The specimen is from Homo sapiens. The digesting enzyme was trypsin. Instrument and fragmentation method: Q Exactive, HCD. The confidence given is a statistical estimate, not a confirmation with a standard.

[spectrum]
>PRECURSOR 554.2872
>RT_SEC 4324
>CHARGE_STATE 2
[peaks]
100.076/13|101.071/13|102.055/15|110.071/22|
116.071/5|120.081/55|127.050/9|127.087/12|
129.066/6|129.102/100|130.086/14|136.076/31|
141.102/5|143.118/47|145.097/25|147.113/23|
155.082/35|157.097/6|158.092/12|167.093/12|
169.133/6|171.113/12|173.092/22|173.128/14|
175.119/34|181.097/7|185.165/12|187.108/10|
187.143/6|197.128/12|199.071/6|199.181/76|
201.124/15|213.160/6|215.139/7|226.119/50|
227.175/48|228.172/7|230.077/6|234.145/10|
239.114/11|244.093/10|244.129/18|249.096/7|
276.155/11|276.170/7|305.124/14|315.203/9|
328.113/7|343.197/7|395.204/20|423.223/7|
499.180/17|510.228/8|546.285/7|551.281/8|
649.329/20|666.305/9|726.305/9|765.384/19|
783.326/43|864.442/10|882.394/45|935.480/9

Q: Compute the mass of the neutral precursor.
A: In daltons, 1106.560, from (m/z − 1.00728) × 2.

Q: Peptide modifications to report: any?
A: No reportable modification.

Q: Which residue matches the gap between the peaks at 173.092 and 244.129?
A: Taking the difference yields 71.037, in agreement with alanine (A), residue mass 71.037.

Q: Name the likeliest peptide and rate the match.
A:
  ATAVVDGAFKE (confident)

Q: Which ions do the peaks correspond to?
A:
* 120.081 = immonium F
* 226.119 = b3-H2O
* 155.082 = b2-H2O
* 145.097 = a2
* 173.092 = b2
* 765.384 = y7
* 244.129 = b3
* 102.055 = immonium E
* 276.155 = y2
* 864.442 = y8
* 244.093 = internal-DGA
* 666.305 = y6
* 935.480 = y9
* 315.203 = a4
* 551.281 = y5
* 343.197 = b4
* 423.223 = y3

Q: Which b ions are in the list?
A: b2, b3 and b4.

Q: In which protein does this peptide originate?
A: Peroxiredoxin-2 (PRDX2, P32119), residues 17 to 27.